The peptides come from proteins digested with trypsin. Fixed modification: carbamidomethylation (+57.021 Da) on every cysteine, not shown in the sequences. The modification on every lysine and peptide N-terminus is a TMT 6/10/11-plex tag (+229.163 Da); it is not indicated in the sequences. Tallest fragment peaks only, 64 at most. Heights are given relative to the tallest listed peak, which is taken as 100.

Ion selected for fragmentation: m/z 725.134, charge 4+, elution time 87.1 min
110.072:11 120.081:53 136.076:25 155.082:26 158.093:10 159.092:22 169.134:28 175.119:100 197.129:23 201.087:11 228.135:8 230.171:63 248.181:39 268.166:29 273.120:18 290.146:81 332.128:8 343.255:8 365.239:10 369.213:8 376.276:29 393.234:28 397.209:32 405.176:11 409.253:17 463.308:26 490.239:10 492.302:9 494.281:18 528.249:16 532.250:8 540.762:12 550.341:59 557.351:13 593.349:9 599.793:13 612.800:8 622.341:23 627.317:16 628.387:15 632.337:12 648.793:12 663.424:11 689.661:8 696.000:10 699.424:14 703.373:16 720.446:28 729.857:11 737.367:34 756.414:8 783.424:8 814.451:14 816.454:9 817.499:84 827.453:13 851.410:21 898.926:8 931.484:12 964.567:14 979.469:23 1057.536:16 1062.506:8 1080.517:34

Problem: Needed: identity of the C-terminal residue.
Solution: K (lysine).

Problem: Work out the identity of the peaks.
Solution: y(1) (376.276), y(2) (463.308), y(3) (550.341), y(4) (663.424), y(5) (720.446), y(6) (817.499), y(6)^2 (409.253), y(7) (964.567), b(1) (393.234), b(2) (494.281), b(3) (622.341), b(4) (737.367), b(5) (851.410), b(6) (979.469), b(7) (1080.517), b(7)-H2O (1062.506), a(1) (365.239), internal PVA (268.166), internal AEM (332.128), internal TPVA (369.213), internal PVAE (397.209), internal PVAEM (528.249), internal PVAEMV (627.317), F immonium (120.081), Y immonium (136.076), cleaved tag (230.171)

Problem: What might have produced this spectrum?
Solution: YTQDNQTPVAEMVVQFPGLSSK
Estimated confidence: confident

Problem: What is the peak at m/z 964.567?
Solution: The m/z 964.567 peak is y(7), meaning the last 7 residues (FPGLSSK), charge 1+.

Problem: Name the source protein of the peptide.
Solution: Single-stranded DNA-binding protein (Synpcc7942_0079, Q31S58), residues 18 to 39.